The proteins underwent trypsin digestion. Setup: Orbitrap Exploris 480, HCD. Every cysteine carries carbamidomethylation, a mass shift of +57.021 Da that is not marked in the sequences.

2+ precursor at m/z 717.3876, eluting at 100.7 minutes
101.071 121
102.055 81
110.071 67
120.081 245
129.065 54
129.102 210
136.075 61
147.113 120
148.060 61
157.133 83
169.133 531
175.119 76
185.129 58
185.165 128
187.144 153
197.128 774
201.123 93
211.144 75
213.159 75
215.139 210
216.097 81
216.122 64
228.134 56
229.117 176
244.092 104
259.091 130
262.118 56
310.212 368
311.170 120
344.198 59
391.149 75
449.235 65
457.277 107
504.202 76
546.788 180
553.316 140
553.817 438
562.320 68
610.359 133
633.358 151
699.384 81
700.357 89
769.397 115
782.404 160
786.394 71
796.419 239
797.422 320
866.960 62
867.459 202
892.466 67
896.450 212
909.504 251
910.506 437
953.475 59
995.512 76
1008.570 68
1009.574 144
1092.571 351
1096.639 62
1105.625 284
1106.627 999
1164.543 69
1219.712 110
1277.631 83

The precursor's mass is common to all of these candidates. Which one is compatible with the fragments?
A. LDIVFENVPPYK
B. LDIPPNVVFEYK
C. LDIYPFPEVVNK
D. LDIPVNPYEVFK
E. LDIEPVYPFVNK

The answer is D. Count of matched b and y ions: 4 for A, 5 for B, 4 for C, 7 for D and 4 for E.

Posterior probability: 99%
Peaks accounted for: 102.055 = imm(E) | 120.081 = imm(F) | 129.102 = y1-H2O | 136.075 = imm(Y) | 147.113 = y1 | 201.123 = a2 | 229.117 = b2 | 546.788 = y9(2+) | 782.404 = y6 | 896.450 = y7 | 995.512 = y8 | 1092.571 = y9
Likely also present: LTLPVLYALNSTK/2 at m/z 716.92, with 215.139 = b2 | 449.235 = y4 | 562.320 = y5 | 633.358 = y6 | 796.419 = y7 | 909.504 = y8 | 1008.570 = y9 | 1105.625 = y10